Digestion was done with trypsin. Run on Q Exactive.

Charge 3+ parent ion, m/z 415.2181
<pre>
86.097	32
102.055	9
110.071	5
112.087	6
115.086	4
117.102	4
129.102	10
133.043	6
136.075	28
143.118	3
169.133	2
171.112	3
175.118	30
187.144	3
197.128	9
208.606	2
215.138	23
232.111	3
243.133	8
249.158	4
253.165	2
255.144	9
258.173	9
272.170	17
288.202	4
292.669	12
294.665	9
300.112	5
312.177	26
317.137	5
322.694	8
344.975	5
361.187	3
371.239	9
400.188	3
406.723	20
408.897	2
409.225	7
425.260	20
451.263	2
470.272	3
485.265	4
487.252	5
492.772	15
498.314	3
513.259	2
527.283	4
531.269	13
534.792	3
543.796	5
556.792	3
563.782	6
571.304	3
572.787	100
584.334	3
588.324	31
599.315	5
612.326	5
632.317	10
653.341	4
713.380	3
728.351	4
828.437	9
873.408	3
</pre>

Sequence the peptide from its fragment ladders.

The precursor at m/z 415.2181, charge 3+, has a neutral mass of 1242.632 Da.

We read the y series from the C-terminus, starting from water plus a proton (19.018):
y1 175.118: +156.100 = R
y2 272.170: +97.052 = P
y3 371.239: +99.069 = V
y4 531.269: +160.030 = C(+57.02)
y5 632.317: +101.048 = T
y7 828.437: +196.120 = a gap, perhaps P + V
Intact peptide (MH+) less the final y ion: 415.20 = an unassigned stretch

b ladder (N-terminus first), start = proton (1.007):
b? 513.259: +512.252 = an unassigned stretch
b? 612.326: +99.067 = V
b? 713.380: +101.054 = T
b? 873.408: +160.028 = C(+57.02)
Whole peptide (MH+, less water) minus the last b ion: 352.22 = an unassigned stretch

Joining the ladders at b 513.259 and y 828.437: 97.05 = P

These steps get as far as <gap 415.20>PVTC(cam)VPR, leaving the gaps open.

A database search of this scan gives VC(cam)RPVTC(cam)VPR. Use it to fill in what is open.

VC(cam)R accounts for the 415.20 gap (calc. 415.200).
The peptide's calculated mass is 1242.633 Da.

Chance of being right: 99%
Peak identities:
y(1)	175.12
y(2)	272.17
y(3)	371.24
y(4)	531.27
y(5)	632.32
y(7)	828.44
y(8)++	492.77
y(9)++	572.79
b(3)++	208.61
b(4)	513.26
b(5)	612.33
b(6)	713.38
b(7)	873.41
y(2)-NH3	255.14
y(9)-H2O++	563.78
a(2)	232.11
a(4)	485.27
a(5)	584.33
immonium R-NH3	112.09
immonium C(cam)	133.04